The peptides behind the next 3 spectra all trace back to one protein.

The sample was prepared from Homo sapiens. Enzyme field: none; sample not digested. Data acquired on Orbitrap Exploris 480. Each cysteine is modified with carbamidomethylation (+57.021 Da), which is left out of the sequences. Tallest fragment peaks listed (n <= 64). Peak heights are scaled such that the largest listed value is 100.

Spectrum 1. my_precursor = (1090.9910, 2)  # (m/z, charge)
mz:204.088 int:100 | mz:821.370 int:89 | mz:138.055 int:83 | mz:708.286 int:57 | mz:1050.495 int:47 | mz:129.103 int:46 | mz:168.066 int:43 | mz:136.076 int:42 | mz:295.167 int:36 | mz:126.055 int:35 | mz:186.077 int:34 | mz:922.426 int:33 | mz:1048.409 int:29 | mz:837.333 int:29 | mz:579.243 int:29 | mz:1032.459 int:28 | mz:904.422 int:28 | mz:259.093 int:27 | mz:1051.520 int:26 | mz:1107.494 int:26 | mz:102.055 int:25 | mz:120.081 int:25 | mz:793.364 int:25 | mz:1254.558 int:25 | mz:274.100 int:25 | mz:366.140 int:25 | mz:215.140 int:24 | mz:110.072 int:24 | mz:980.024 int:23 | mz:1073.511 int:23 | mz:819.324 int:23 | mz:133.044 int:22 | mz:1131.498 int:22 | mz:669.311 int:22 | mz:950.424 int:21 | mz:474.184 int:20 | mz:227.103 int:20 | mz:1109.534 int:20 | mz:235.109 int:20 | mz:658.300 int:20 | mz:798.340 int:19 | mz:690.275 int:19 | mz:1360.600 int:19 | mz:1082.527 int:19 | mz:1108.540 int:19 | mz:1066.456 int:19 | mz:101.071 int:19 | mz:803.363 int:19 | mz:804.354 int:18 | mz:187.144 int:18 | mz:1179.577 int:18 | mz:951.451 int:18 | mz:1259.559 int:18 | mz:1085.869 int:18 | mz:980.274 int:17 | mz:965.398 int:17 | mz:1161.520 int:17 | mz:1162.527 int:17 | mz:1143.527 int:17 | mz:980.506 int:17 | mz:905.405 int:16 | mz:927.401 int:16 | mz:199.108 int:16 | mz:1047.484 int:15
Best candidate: AYSQEEITQGFEETGDTLY, probability 0.90
Labelled peaks: immonium Q = 101.071; immonium E = 102.055; immonium F = 120.081; immonium Y = 136.076; b2 = 235.109; y2 = 295.167; int. SQEE = 474.184; b5 = 579.243; y6 = 669.311; b6-18 = 690.275; b6 = 708.286; y7 = 798.340; b7-18 = 803.363; b7-17 = 804.354; b7 = 821.370; b8-18 = 904.422; b8-17 = 905.405; b8 = 922.426; y8 = 927.401; b9-18 = 1032.459; b9 = 1050.495; b10 = 1107.494; y10 = 1131.498; b11 = 1254.558; y11 = 1259.559; y12 = 1360.600

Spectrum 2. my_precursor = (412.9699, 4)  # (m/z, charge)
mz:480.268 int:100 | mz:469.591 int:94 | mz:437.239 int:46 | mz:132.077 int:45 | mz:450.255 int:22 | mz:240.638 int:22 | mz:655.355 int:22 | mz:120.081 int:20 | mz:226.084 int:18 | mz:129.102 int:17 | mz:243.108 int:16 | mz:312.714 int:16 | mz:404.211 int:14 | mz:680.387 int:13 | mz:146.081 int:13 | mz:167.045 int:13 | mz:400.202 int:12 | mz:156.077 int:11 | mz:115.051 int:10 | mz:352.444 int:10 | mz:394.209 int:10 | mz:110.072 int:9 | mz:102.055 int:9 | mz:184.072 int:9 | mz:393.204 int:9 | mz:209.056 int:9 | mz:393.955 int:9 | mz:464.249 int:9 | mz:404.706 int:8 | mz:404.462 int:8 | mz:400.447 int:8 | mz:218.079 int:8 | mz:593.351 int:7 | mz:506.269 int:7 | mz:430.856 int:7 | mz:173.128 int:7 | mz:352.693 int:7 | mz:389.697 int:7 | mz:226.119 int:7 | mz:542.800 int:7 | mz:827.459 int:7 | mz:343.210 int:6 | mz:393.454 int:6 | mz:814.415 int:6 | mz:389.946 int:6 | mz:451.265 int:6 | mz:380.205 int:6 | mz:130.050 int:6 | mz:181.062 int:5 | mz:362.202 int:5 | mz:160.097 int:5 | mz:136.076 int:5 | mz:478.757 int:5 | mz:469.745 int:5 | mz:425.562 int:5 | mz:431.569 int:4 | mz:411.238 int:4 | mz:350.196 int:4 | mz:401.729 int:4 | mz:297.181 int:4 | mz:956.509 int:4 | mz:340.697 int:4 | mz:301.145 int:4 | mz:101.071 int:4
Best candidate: NQPPQKEFSIPRAH, probability 0.99
Labelled peaks: immonium Q = 101.071; immonium E = 102.055; immonium H = 110.072; immonium F = 120.081; y1 = 156.077; b2-17 = 226.084; int. QP = 226.119; y4^2 = 240.638; b2 = 243.108; y5^2 = 297.181; y6^2 = 340.697; y12^4 = 352.444; y12^4 isotope = 352.693; y9^3 = 362.202; y11^3 = 437.239; int. PPQK = 451.265; y12^3 = 469.591; y8-18^2 = 469.745; y8^2 = 478.757; y4 = 480.268; y9^2 = 542.800; y5 = 593.351; y11^2 = 655.355; y6 = 680.387; y7 = 827.459

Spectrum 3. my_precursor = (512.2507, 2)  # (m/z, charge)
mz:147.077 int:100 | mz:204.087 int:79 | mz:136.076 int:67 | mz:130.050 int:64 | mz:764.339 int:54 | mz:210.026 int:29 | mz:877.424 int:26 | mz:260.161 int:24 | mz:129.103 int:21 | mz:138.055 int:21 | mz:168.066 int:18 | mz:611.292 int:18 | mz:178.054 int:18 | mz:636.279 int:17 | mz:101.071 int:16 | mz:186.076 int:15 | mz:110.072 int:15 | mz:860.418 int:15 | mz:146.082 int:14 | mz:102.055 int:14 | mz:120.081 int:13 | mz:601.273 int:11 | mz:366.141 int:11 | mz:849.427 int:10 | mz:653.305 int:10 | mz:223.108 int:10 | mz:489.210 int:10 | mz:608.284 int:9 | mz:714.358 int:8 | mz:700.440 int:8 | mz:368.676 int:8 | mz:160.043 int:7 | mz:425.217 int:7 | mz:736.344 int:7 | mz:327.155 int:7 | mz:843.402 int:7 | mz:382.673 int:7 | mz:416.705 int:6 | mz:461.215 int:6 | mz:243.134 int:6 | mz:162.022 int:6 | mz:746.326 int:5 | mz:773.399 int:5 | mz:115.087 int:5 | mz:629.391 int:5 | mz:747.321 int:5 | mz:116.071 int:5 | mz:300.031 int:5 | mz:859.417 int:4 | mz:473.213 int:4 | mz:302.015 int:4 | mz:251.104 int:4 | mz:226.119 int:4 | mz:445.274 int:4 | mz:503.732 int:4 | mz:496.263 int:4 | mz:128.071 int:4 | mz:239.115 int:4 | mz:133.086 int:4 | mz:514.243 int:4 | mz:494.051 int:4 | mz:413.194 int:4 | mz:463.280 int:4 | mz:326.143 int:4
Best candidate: YSTHFQLQ, probability 0.99
Labelled peaks: immonium Q = 101.071; immonium H = 110.072; immonium F = 120.081; y1-17 = 130.050; immonium Y = 136.076; y1 = 147.077; a2 = 223.108; int. TH = 239.115; y2-17 = 243.134; b2 = 251.104; y2 = 260.161; b6^2 = 382.673; int. HFQ = 413.194; a4 = 461.215; int. STHF = 473.213; b4 = 489.210; parent-17^2 = 503.732; int. THFQ = 514.243; a5 = 608.284; b5 = 636.279; a6 = 736.344; b6-18 = 746.326; b6 = 764.339; y6 = 773.399; y7-17 = 843.402; a7 = 849.427; b7-18 = 859.417; b7 = 877.424

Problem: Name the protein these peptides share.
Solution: Retinoic acid-induced protein 3 (GPRC5A, Q8NFJ5).

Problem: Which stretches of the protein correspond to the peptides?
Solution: AYSQEEITQGFEETGDTLY (299-317), YSTHFQLQ (320-327), NQPPQKEFSIPRAH (328-341).

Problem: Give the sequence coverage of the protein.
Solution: Of 357 residues, they cover 41 (11%).